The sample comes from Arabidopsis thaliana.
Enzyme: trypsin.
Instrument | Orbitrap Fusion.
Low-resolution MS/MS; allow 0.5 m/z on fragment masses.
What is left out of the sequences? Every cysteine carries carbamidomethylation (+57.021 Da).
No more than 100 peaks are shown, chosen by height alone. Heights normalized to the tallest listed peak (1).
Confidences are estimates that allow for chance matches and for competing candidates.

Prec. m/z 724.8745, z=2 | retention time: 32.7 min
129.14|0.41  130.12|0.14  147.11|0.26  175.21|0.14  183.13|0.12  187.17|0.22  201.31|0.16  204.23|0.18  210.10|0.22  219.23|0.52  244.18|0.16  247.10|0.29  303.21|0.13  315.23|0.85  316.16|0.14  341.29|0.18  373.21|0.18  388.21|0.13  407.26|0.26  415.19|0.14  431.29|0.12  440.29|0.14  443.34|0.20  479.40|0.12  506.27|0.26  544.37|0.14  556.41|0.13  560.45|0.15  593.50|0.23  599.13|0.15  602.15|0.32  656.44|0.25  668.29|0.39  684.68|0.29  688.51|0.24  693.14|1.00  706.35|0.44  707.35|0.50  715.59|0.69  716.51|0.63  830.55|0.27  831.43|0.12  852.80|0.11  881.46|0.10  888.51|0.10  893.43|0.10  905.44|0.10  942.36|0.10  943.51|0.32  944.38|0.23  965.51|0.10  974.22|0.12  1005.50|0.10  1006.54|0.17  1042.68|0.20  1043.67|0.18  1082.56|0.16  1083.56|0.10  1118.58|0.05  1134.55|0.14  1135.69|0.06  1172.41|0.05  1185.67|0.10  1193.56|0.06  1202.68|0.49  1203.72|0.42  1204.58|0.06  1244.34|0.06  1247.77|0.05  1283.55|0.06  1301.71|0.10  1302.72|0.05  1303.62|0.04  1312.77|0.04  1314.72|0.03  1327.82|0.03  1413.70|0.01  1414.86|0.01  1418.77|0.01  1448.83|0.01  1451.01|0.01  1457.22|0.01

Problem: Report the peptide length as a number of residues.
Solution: 12 residues long.

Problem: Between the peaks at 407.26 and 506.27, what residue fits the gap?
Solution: Between the peaks lies a gap of 99.01, matching valine (V), for which the residue mass is 99.07.

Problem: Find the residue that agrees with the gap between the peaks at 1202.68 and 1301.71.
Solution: Delta = 99.03; match: valine (V) (residue mass 99.07).

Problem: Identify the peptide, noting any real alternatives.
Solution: {"M(ox)VCVLCNLKPAK": 0.99}

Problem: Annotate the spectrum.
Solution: 147.11 is y_1, 315.23 is y_3, 443.34 is y_4, 556.41 is y_5, 830.55 is y_7, 943.51 is y_8, 1042.68 is y_9, 1202.68 is y_10, 602.15 is y_10^2+, 1301.71 is y_11, 247.10 is b_2, 407.26 is b_3, 506.27 is b_4, 893.43 is b_7, 1006.54 is b_8, 1134.55 is b_9, 129.14 is y_1-H2O, 1185.67 is y_10-NH3, 219.23 is a_2, 715.59 is precursor-H2O^2+, 831.43 is y_7 M+1, 944.38 is y_8 M+1, 1135.69 is b_9 M+1, 1203.72 is y_10 M+1

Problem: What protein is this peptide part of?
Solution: Methionine--tRNA ligase, cytoplasmic (At4g13780, Q9SVN5), residues 690 to 701 (other genes whose proteins hold it: 4).

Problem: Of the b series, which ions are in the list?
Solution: b2, b3, b4, b7, b8 and b9.

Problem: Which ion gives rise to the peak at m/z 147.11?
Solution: Peak at m/z 147.11, assigned y_1: the last residue (K), charge 1+.